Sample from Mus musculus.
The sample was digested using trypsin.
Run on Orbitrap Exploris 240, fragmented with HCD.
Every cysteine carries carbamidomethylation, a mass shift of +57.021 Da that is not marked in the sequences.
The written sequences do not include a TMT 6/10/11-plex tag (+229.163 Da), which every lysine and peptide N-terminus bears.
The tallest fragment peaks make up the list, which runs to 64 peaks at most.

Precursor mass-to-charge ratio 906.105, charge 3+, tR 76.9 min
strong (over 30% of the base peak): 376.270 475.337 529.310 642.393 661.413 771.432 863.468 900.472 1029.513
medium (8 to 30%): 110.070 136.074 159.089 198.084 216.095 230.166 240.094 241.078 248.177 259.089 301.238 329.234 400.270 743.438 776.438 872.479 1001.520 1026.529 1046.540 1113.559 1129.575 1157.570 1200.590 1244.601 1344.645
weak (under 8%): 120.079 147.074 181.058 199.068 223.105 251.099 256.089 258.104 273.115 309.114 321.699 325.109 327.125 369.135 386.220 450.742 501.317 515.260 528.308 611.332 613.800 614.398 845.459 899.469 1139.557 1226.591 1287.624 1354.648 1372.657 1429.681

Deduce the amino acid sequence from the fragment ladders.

Given a precursor m/z of 906.105 and a charge of 3+, the neutral mass equals 2715.293 Da.

y series from the C-terminal end, starting value H2O + H+ (19.018):
y1 376.270: +357.252 = K(+229.16)
y2 475.337: +99.067 = V
y3 661.413: +186.076 = W
y4 776.438: +115.025 = D
y5 863.468: +87.030 = S
y6 1026.529: +163.061 = Y
y7 1113.559: +87.030 = S
y8 1200.590: +87.031 = S
y9 1287.624: +87.034 = S
y10 1344.645: +57.021 = G
MH+ - last y ion: 1371.66 = a stretch that the mass alone does not identify

b ladder as read from the N-terminus, with a proton (1.007) as the base:
b1 329.234: +328.227 = V with the terminal +229.16
b2 400.270: +71.036 = A
b3 529.310: +129.040 = E
b4 642.393: +113.083 = L/I
b5 771.432: +129.039 = E
b6 900.472: +129.040 = E
b7 1029.513: +129.041 = E
b8 1157.570: +128.057 = Q
b9 1244.601: +87.031 = S
b10 1372.657: +128.056 = Q
b11 1429.681: +57.024 = G

Answer: the peptide is VAELEEEQSQGSSSYSDWVK, with calculated mass 2715.328 Da. Caveat: nothing in these steps tells L from I.

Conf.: confident, 99%
Ions assigned:
* 136.07 = imm Y
* 159.09 = imm W
* 198.08 = int(QS-H2O)
* 216.10 = int(QS)
* 223.11 = int(SY-CO)
* 230.17 = tag ion
* 240.09 = int(EQ-H2O)
* 241.08 = int(EE-H2O)
* 251.10 = int(SY)
* 258.10 = int(EQ)
* 259.09 = int(EE)
* 273.12 = int(SQG)
* 301.24 = a1
* 329.23 = b1
* 376.27 = y1
* 400.27 = b2
* 475.34 = y2
* 501.32 = a3
* 529.31 = b3
* 614.40 = a4
* 642.39 = b4
* 661.41 = y3
* 743.44 = a5
* 771.43 = b5
* 776.44 = y4
* 845.46 = y5-H2O
* 863.47 = y5
* 872.48 = a6
* 900.47 = b6
* 1001.52 = a7
* 1026.53 = y6
* 1029.51 = b7
* 1113.56 = y7
* 1129.58 = a8
* 1139.56 = b8-H2O
* 1157.57 = b8
* 1200.59 = y8
* 1226.59 = b9-H2O
* 1244.60 = b9
* 1287.62 = y9
* 1344.65 = y10
* 1354.65 = b10-H2O
* 1372.66 = b10
* 1429.68 = b11